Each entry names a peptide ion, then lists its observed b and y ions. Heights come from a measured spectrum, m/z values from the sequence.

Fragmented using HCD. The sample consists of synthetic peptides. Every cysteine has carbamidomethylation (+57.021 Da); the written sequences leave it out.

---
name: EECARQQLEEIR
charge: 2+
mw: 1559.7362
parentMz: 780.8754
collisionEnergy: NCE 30
peaks:
- [175.119, 45, "y1"]
- [288.203, 100, "y2"]
- [417.246, 30, "y3"]
- [419.123, 4, "b3"]
- [546.288, 6, "y4"]
- [637.278, 11, "b10^2"]
- [646.261, 6, "b5"]
- [651.833, 66, "y10^2"]
- [659.372, 10, "y5"]
- [716.354, 65, "y11^2"]
- [787.431, 15, "y6"]
- [915.489, 20, "y7"]
- [1015.463, 11, "b8"]
- [1144.505, 33, "b9"]
- [1273.548, 85, "b10"]
- [1386.632, 18, "b11"]

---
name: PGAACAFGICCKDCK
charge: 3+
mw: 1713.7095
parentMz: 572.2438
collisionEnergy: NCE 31
peaks:
- [147.113, 24, "y1"]
- [155.081, 52, "b2"]
- [226.119, 34, "b3"]
- [297.156, 19, "b4"]
- [307.143, 100, "y2"]
- [422.170, 17, "y3"]
- [435.667, 26, "y6^2"]
- [457.186, 19, "b5"]
- [492.209, 5, "y7^2"]
- [520.720, 23, "y8^2"]
- [528.224, 39, "b6"]
- [550.265, 20, "y4"]
- [594.254, 18, "y9^2"]
- [629.773, 15, "y10^2"]
- [675.292, 11, "b7"]
- [704.794, 46, "b13^2"]
- [709.788, 24, "y11^2"]
- [710.296, 53, "y5"]
- [732.313, 36, "b8"]
- [745.306, 24, "y12^2"]
- [780.825, 18, "y13^2"]
- [809.336, 74, "y14^2"]
- [845.397, 16, "b9"]
- [870.327, 60, "y6"]
- [983.411, 6, "y7"]
- [1040.432, 38, "y8"]
- [1187.501, 14, "y9"]
- [1258.538, 7, "y10"]

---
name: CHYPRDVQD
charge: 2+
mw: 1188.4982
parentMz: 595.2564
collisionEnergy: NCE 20
peaks:
- [262.103, 14, "y2"]
- [298.097, 83, "b2"]
- [361.172, 11, "y3"]
- [415.174, 2, "b6^2"]
- [461.160, 59, "b3"]
- [464.708, 5, "b7^2"]
- [515.241, 18, "y8^2"]
- [528.738, 100, "b8^2"]
- [632.300, 3, "y5"]
- [729.353, 82, "y6"]
- [829.341, 11, "b6"]
- [892.416, 75, "y7"]
- [928.409, 15, "b7"]

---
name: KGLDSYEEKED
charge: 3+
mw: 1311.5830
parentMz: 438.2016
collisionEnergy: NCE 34
peaks:
- [134.045, 68, "y1"]
- [186.124, 17, "b2"]
- [263.087, 5, "y2"]
- [299.208, 33, "b3"]
- [391.182, 54, "y3"]
- [414.235, 51, "b4"]
- [501.267, 100, "b5"]
- [520.225, 42, "y4"]
- [649.268, 33, "y5"]
- [664.330, 27, "b6"]
- [793.373, 4, "b7"]